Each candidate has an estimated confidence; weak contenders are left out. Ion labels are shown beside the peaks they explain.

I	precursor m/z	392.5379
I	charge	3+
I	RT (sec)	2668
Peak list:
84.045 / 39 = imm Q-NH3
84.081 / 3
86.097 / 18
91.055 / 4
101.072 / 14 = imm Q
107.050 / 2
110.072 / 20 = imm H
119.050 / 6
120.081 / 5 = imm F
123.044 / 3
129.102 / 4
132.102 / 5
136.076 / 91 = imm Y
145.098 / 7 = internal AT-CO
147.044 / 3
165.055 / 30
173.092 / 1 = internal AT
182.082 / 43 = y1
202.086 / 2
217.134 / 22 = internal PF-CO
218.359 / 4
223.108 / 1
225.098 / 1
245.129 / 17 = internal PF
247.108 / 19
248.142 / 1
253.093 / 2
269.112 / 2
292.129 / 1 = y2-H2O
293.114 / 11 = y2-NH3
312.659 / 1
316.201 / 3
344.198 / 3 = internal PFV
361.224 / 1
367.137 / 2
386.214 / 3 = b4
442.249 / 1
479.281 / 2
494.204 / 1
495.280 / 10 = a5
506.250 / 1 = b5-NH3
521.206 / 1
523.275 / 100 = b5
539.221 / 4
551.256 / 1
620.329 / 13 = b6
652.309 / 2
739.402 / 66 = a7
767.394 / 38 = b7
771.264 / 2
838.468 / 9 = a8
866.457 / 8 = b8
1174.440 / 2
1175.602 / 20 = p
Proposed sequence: RATGHPFVQY 99%
Calculated mass: 1174.5883 Da
Mass error: +3.0 ppm
Backbone bonds with an ion: 6 of 9
Protein: Mucosa-associated lymphoid tissue lymphoma translocation protein 1 (MALT1, Q9UDY8)
Organism: Homo sapiens

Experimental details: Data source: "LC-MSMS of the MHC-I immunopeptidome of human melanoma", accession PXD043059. Taxonomy: Homo sapiens. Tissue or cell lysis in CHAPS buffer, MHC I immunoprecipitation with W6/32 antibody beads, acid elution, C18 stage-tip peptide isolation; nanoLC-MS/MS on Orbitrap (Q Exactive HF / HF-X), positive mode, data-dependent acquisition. Sample conditions: extract: MHC class I immunoprecipitated peptides. Protease treatment was omitted before the peptides were measured.